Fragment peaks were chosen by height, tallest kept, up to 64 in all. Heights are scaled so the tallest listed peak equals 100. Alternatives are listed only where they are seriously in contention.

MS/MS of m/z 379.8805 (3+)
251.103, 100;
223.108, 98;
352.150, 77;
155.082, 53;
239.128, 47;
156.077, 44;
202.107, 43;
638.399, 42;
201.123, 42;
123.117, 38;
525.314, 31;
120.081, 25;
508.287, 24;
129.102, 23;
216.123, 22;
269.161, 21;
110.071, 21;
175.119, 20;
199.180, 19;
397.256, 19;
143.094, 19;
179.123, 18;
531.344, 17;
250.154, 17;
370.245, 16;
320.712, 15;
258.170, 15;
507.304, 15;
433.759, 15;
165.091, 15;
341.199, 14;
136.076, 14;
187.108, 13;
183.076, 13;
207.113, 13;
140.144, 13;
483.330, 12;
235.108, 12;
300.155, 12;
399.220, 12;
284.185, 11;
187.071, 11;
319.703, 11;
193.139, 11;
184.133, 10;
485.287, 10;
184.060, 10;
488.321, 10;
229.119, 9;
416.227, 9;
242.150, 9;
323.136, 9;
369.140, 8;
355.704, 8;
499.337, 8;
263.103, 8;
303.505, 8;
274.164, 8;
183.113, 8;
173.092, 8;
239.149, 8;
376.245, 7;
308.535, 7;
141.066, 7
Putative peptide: EAADIIQKLH
ID confidence: 0.99
Mods: none; Theoretical neutral mass: 1136.6190 Da; Matched intensity: 24%; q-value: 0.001; Protein: Exocyst complex component 5 (EXOC5, O00471); Residues: 158-167; Taxon: Homo sapiens; Precursor neutral mass: 1136.620 Da
Annotation:
110.071: immonium H
156.077: y1
173.092: a2
183.076: b2-H2O
269.161: y2
300.155: ADI internal
319.703: y5++
369.140: b4-H2O
370.245: IQK internal
376.245: y6++
397.256: y3
433.759: y7++
483.330: IIQK internal
507.304: y4-H2O
508.287: y4-NH3
525.314: y4
638.399: y5

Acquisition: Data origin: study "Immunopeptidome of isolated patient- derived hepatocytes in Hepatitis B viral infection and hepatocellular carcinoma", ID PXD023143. The sample was prepared from Homo sapiens. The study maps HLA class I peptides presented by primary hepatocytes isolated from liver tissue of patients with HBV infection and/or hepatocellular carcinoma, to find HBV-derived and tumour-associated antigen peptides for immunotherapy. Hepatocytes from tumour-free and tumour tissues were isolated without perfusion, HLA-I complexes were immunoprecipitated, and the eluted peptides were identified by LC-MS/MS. Sample details: extract: HLA-I bound peptides (immunoprecipitation). The workflow contained no protease digestion step. How were the spectra acquired? On Orbitrap Fusion Lumos, using HCD.